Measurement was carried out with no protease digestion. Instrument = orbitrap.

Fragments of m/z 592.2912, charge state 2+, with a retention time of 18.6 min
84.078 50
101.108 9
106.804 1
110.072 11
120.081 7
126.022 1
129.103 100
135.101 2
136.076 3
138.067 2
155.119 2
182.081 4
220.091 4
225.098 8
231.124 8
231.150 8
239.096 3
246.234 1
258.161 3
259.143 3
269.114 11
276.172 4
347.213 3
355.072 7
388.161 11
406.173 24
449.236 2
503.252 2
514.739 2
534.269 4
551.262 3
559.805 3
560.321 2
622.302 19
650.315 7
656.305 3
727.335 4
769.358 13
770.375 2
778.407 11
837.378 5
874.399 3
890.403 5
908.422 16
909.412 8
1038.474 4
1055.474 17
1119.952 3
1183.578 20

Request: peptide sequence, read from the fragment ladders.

Taking the precursor at m/z 592.2912 with its charge of 2+, we get a neutral mass of 1182.568 Da.

The y-ion series, read from the C-terminus, with a start of 19.018 (water plus a proton):
y1 182.081: +163.063 = Y
y2 269.114: +87.033 = S
y3 406.173: +137.059 = H
y4 534.269: +128.096 = K
y? 837.378: +303.109 = residues not identified by this step
y? 908.422: +71.044 = A
y? 1055.474: +147.052 = F
From the last y ion to the whole peptide (MH+): 128.10 = K

Here is the b series, read from the N-terminus and starting from a proton (1.007):
b2 276.172: +275.165 = a gap that may be F + K (this step gives no order)
b3 347.213: +71.041 = A
b? 650.315: +303.102 = residues not identified by this step
b? 778.407: +128.092 = K
Gap from the last b ion to MH+ - H2O: 387.16 = residues not identified by this step

Together the steps give KFA[gap 303.102]KHSY, with each open stretch written as its mass.

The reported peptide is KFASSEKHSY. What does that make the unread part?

303.102 = SSE (calculated 303.107)
Calculated mass 1182.567 Da; observed 1182.568 Da.

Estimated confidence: 99%
Assigned peaks:
182.081 y1
269.114 y2
406.173 y3
534.269 y4
837.378 y7
908.422 y8
1055.474 y9
276.172 b2
347.213 b3
650.315 b6
778.407 b7
388.161 y3-H2O
890.403 y8-H2O
258.161 b2-H2O
259.143 b2-NH3
449.236 b8-H2O(2+)
101.108 a1
1183.578 parent
110.072 H immonium
120.081 F immonium
136.076 Y immonium